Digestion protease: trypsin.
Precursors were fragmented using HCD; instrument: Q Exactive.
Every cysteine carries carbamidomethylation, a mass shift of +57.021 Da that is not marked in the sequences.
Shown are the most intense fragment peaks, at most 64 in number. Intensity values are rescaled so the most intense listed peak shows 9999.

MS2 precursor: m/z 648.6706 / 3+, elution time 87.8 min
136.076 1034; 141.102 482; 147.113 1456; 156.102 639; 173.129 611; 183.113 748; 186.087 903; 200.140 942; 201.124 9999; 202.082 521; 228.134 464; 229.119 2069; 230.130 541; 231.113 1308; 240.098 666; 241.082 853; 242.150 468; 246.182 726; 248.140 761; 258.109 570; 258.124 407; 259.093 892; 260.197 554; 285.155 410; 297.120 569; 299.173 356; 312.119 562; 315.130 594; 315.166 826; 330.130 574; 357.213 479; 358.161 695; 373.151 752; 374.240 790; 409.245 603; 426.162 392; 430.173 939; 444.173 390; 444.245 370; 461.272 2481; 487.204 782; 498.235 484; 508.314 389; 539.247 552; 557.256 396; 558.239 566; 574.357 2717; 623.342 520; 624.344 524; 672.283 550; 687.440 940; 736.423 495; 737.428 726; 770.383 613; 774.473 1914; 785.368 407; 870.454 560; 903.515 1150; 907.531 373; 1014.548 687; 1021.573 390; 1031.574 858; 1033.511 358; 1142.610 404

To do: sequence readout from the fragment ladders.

With m/z 648.6706 and charge 3+, the precursor has a neutral mass of 1942.990 Da.

y-ion ladder, read starting at the C-terminus, from H2O plus a proton (19.018):
y1 147.113: +128.095 = K
y2 260.197: +113.084 = L/I
y3 374.240: +114.043 = N
y4 461.272: +87.032 = S
y5 574.357: +113.085 = L/I
y6 687.440: +113.083 = L/I
y7 774.473: +87.033 = S
y8 903.515: +129.042 = E
y9 1031.574: +128.059 = Q
From the last y ion up to MH+: 912.42 = a gap, not read here

From a start of one proton (1.007), the b ions read from the N-terminal end:
b2 229.119: +228.112 = a gap that fits D + L/I, or E + V, or M + P (order open)
b3 358.161: +129.042 = E
b4 487.204: +129.043 = E
b5 558.239: +71.035 = A
b6 672.283: +114.044 = N
b7 785.368: +113.085 = L/I

Given the precursor mass, the b ion at 785.368 and the y ion at 1031.574 break bonds that are 128.06 apart: Q

The steps fix [gap 228.112]EEANLQQESLLSNLK, where a mass stands for residues that they leave open. Each L may be isoleucine.

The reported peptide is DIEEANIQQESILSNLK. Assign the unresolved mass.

228.112 Da is DI, whose residues add up to 228.111.
Peptide mass: 1942.985 Da (calculated).

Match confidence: very strong
Peaks accounted for: 147.113 = y1, 260.197 = y2, 374.240 = y3, 461.272 = y4, 574.357 = y5, 687.440 = y6, 774.473 = y7, 903.515 = y8, 1031.574 = y9, 229.119 = b2, 358.161 = b3, 487.204 = b4, 558.239 = b5, 672.283 = b6, 785.368 = b7, 357.213 = y3-NH3, 444.245 = y4-NH3, 1014.548 = y9-NH3, 1142.610 = y10-NH3, 201.124 = a2, 186.087 = internal-AN, 200.140 = internal-NI-CO, 202.082 = internal-SN, 228.134 = internal-NI, 240.098 = internal-QE-H2O, 241.082 = internal-EE-H2O, 242.150 = internal-IQ, 258.109 = internal-QE, 259.093 = internal-EE, 297.120 = internal-EAN-H2O, 299.173 = internal-ANI, 312.119 = internal-EEA-H2O, 315.130 = internal-EAN, 315.166 = internal-LSN, 330.130 = internal-EEA, 444.173 = internal-EEAN